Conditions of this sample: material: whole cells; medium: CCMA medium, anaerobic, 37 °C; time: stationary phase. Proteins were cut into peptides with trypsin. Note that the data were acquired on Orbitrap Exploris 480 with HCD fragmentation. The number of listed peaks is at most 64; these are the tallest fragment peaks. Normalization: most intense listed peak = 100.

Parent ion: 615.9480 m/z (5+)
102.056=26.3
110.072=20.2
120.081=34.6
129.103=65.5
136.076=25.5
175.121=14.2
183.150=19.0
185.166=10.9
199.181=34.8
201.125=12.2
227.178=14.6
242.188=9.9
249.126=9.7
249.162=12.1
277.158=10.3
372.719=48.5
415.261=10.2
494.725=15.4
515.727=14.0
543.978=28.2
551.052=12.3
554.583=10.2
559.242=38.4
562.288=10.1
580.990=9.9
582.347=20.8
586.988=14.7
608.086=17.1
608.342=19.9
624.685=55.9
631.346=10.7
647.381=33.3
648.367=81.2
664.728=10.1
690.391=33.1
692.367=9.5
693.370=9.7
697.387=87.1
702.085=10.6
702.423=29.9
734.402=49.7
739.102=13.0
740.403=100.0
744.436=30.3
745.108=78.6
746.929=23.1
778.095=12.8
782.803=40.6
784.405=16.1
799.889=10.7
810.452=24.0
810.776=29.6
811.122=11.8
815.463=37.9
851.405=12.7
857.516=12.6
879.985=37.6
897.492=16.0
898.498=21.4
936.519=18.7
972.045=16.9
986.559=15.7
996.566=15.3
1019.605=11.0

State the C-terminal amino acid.
Arginine (R).

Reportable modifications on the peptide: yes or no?
No modification to report.

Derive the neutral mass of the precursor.
3074.704 Da, which is the difference m/z − 1.00728 multiplied by 5.

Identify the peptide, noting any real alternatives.
LKLYEPIEFALEHLTDKLTFTRLER [very high]

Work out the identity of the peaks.
ion	m/z
imm E	102.06
imm H	110.07
imm F	120.08
imm Y	136.08
y1+	175.12
b2+	242.19
int. TF	249.13
int. LY-CO	249.16
int. LY	277.16
b6++	372.72
y13+++	543.98
y9++	582.35
y14+++	586.99
y15+++	624.69
y10-NH3++	631.35
b5+	647.38
y16+++	648.37
y11++	690.39
y17+++	697.39
y18+++	740.40
b6+	744.44
y12++	746.93
y19+++	778.10
y20+++	810.45
y13++	815.46
b7+	857.52
y14++	879.99
y15++	936.52
y16++	972.05
b8+	986.56

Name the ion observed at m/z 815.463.
m/z 815.463: y13++, the last 13 residues (HLTDKLTFTRLER), charge 2+.

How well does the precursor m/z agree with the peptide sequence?
The theoretical value, m/z 615.9434, yields a relative error of +7.5 ppm.

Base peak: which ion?
The peak at m/z 740.403 is assigned to y18+++, which represents the last 18 residues (EFALEHLTDKLTFTRLER), charge 3+.